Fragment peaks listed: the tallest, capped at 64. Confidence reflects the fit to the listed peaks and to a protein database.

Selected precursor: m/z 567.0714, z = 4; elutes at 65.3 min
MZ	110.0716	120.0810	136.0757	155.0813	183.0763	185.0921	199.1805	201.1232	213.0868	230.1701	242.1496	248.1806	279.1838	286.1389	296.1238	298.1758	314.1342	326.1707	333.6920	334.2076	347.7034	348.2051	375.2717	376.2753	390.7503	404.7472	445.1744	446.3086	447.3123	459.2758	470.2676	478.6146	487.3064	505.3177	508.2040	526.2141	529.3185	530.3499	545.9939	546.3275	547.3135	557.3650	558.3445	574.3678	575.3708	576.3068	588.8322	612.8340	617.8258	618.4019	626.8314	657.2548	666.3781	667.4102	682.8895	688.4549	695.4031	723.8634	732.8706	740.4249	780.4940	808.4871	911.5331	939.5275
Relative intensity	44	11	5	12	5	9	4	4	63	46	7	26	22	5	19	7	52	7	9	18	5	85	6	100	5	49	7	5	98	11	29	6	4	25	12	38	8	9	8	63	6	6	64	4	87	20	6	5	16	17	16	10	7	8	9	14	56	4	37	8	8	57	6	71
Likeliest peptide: (tmt)-TQVHIMPDTPDIIQAK(tmt)
Confidence: 99%
Calculated mass: 2264.2604 Da | Matched intensity: 77% | Protein match: Nebulin (NEB, F6U1P4) | Position in protein: 2485-2500 | Taxon: Equus caballus | Neutral mass: 2264.256 Da
Peak identities: imm. H (110.07), internal PD-CO (185.09), internal PD (213.09), cleaved tag (230.17), internal IQ (242.15), internal PDT-H2O (296.12), internal PDT (314.13), internal PDI (326.17), b4^2 (348.21), y1 (376.28), b5^2 (404.75), internal MPDT (445.17), y2 (447.31), b2 (459.28), b6^2 (470.27), internal PDTPD (526.21), a3 (530.35), y3-H2O (557.37), b3 (558.34), y3 (575.37), b8^2 (576.31), b9-H2O^2 (617.83), b9^2 (626.83), a4 (667.41), y4 (688.45), b4 (695.40), b11-H2O^2 (723.86), b11^2 (732.87), a5 (780.49), b5 (808.49), a6 (911.53), b6 (939.53)

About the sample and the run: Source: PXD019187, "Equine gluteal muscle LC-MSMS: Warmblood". Taxon: Equus caballus. Experimental condition: strain: Warmblood; material: gluteus medius muscle; mixed groups: myofibrillar myopathy and control horses in one TMT10 set; extract: RIPA buffer protein extract, tryptic peptides. For digestion, trypsin was used. Run on Q Exactive HF.